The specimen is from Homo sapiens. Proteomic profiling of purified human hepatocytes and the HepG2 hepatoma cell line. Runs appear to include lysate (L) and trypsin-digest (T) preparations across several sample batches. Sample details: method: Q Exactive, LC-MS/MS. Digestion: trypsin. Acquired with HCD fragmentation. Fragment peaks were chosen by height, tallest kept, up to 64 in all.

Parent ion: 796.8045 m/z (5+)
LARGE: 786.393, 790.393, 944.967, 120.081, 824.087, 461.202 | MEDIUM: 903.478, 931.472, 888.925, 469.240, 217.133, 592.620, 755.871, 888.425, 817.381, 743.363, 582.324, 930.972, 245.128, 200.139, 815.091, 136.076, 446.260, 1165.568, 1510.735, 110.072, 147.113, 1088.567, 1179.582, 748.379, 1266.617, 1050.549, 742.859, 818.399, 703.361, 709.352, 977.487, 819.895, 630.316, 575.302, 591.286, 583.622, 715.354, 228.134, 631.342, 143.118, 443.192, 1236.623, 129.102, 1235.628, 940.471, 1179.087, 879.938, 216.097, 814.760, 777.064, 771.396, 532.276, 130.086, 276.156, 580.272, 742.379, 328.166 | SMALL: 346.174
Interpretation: FRGTEPEPRDGIEPGHIPGTVNIPFTDFLSQEGLEK
Conf.: confident
Competing matches: none found
Molecular formula: C178H271N47O57
Matched intensity: 80%
Cleavages seen: 20 of 35
Protein: 3-mercaptopyruvate sulfurtransferase (MPST, P25325)
Taxon: Homo sapiens
Order not fixed by the main ion series: F1-E5, P6-E7, P8-E13, P14-G15, P18-T20, P24-F25, G33-L34
Peak labels:
* 110.072 = immonium H
* 120.081 = immonium F
* 129.102 = y1-H2O
* 130.086 = y1-NH3
* 147.113 = y1
* 200.139 = int NI-CO
* 216.097 = int SQ
* 217.133 = int PF-CO
* 228.134 = int NI
* 245.128 = int PF
* 276.156 = y2
* 328.166 = int PFT-H2O
* 346.174 = int PFT
* 446.260 = y4
* 461.202 = int PFTD
* 469.240 = int PGTVN
* 575.302 = y5
* 582.324 = int PGTVNI
* 591.286 = b5
* 592.620 = b16+++
* 630.316 = b17+++
* 703.361 = y6
* 715.354 = b20+++
* 742.859 = b13++
* 743.363 = b13++ 13C
* 748.379 = b21+++
* 755.871 = y13++
* 786.393 = b22+++
* 790.393 = y7
* 817.381 = b7
* 819.895 = b15++
* 824.087 = b23+++
* 888.425 = b16++
* 888.925 = b16++ 13C
* 903.478 = y8
* 944.967 = b17++
* 977.487 = b27+++
* 1050.549 = y9
* 1165.568 = y10
* 1179.087 = b22++
* 1179.582 = b22++ 13C
* 1235.628 = b23++
* 1266.617 = y11
* 1510.735 = y13